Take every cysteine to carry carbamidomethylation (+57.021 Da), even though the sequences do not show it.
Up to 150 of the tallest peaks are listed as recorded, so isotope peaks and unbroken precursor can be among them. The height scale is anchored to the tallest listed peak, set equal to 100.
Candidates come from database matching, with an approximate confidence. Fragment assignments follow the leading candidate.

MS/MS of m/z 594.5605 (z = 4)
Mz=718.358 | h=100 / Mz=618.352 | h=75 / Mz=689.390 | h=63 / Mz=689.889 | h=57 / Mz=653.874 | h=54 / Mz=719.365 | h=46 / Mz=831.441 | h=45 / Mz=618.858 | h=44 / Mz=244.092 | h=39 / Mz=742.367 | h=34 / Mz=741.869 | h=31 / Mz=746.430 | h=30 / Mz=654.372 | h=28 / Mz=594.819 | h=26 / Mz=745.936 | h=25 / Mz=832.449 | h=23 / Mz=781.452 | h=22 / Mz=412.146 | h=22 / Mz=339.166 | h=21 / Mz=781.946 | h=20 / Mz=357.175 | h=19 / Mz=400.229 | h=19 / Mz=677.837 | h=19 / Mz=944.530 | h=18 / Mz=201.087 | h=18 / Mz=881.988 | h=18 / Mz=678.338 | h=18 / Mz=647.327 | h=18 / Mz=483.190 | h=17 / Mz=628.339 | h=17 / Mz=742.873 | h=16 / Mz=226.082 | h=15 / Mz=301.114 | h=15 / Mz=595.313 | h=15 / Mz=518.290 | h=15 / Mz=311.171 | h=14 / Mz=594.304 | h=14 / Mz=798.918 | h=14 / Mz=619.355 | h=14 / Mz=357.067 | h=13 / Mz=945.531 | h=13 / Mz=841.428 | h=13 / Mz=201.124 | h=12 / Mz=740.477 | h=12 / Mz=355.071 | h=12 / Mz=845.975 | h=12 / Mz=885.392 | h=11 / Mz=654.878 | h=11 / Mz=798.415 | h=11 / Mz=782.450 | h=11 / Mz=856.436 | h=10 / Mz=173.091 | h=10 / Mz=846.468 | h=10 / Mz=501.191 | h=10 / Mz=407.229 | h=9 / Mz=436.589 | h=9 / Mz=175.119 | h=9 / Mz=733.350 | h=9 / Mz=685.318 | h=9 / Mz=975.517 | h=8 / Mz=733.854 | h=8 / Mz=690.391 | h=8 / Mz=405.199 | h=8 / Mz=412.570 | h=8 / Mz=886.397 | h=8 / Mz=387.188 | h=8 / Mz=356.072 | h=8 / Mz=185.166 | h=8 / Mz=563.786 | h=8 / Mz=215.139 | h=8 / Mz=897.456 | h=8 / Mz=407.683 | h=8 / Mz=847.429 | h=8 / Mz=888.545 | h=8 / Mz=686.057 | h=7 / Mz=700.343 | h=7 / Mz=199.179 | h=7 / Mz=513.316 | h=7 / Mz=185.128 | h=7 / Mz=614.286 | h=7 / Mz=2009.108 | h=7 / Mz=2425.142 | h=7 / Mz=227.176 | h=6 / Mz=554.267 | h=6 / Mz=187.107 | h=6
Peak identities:
- y1, 175.119
- y3, 400.229
- y6, 740.477
- y10++, 618.352
- y10+++, 412.570
- y11++, 653.874
- y12++, 689.390
- y13++, 745.936
- y14++, 781.452
- y15++, 845.975
- b5, 501.191
- b6, 614.286
- b7, 685.318
- b9, 885.392
- b4-H2O, 412.146
- b5-H2O, 483.190
- GDQ internal, 301.114
- y10++ isotope, 618.858
- y10++ 2nd isotope, 619.355
- y11++ isotope, 654.372
- y11++ 2nd isotope, 654.878
- y12++ isotope, 689.889
- y12++ 2nd isotope, 690.391
- b9 isotope, 886.397
Best match: EGDQAIAEALAAPNHFVLKPQR
Assignment confidence: 0.90
Modified residues: none
Formula: C105H167N31O32
Calculated mass: 2374.2393 Da
Share of listed intensity explained: 37%
Precursor neutral mass: 2374.213 Da
Order not shown by the fragments: E1-A5, P13-F16, V17-K19, P20-Q21

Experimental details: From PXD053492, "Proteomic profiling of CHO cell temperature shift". The sample was prepared from Cricetulus griseus. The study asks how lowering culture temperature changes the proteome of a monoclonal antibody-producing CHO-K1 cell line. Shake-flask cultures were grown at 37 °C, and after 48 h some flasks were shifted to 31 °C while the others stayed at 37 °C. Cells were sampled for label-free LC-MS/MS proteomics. The sample: strain: CHO-K1 (monoclonal antibody producing); material: cells; medium: SFM-II; treatment: temperature shift to 31 °C. For digestion, trypsin was used. Instrument: Orbitrap Eclipse, HCD.